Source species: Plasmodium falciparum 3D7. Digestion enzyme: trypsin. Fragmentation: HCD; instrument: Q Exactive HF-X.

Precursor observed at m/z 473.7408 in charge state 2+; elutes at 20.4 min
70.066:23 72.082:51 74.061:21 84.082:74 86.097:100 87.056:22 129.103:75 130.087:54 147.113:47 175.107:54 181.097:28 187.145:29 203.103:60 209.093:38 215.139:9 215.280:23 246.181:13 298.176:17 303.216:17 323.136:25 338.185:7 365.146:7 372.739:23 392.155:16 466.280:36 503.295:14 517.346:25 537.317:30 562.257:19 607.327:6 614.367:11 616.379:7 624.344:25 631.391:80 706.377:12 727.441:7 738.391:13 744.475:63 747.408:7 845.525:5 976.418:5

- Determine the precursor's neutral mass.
  945.467 Da, the result of (m/z minus 1.00728) times 2.

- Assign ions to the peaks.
  y1 (147.113); y2 (303.216); y3 (466.280); y4 (537.317); y5 (624.344); y6 (738.391); b2 (209.093); b3 (323.136); y1-H2O (129.103); y1-NH3 (130.087); y5-NH3 (607.327); b4-H2O (392.155); a2 (181.097); Imm-P (70.066); Imm-K-NH3 (84.082); Imm-N (87.056)

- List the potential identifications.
  (pyro)-QPNSAYRK 99%

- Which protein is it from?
  40S ribosomal protein S23, putative (PF3D7_0306900, O97248), residues 63 to 70.